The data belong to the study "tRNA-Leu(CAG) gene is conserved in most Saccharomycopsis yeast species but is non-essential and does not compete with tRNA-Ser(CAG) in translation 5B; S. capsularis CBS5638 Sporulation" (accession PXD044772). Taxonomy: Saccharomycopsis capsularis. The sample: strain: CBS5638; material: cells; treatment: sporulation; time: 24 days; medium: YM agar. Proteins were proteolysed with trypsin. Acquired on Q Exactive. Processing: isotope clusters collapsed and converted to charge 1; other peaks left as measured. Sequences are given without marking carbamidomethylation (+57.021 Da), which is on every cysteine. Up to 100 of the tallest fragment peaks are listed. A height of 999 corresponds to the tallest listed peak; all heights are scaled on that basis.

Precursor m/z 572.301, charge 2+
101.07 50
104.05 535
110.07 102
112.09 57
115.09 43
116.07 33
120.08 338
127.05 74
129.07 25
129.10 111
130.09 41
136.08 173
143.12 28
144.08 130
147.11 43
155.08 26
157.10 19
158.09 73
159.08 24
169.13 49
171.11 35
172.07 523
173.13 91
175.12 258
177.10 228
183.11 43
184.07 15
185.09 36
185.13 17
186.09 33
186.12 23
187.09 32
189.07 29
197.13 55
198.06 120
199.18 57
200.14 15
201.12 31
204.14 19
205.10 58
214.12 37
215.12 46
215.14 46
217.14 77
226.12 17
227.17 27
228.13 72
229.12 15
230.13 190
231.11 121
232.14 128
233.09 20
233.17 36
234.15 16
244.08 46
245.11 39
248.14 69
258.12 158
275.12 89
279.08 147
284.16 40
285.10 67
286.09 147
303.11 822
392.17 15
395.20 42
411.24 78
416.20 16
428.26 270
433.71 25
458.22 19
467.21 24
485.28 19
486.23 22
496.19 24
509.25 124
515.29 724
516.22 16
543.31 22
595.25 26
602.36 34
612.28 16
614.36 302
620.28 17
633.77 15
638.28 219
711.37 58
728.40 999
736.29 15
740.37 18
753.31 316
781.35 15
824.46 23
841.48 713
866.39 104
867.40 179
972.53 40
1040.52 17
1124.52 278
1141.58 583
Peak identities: 104.05: immonium M, 112.09: immonium R-NH3, 129.10: int(VG-CO), 144.08: a2, 157.10: int(VG), 158.09: y1-NH3, 169.13: int(PV-CO), 172.07: b2, 175.12: y1, 185.09: int(SP), 186.12: int(NV-CO), 189.07: int(GM), 197.13: int(PV), 200.14: int(IN-CO), 214.12: int(NV), 215.12: y2-NH3, 228.13: int(IN), 232.14: y2, 275.12: a3, 284.16: int(VSP), 285.10: b3-H2O, 286.09: b3-NH3, 303.11: b3, 411.24: y4-NH3, 416.20: b4, 428.26: y4, 515.29: y5, 612.28: b6-NH3, 614.36: y6, 711.37: y7-NH3, 728.40: y7, 824.46: y8-NH3, 841.48: y8, 972.53: y9
Ranking:
#1 NGMINVSPVGR [0.99]
Modifications: none
Formula: C47H82N16O15S
Explained intensity: 57%
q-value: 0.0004
From protein: Phosphomannomutase (DASC09_009370, A0AAV5QFT5)
Location: 129-139
Order not fixed by the main ion series: N1-G2, P8-V9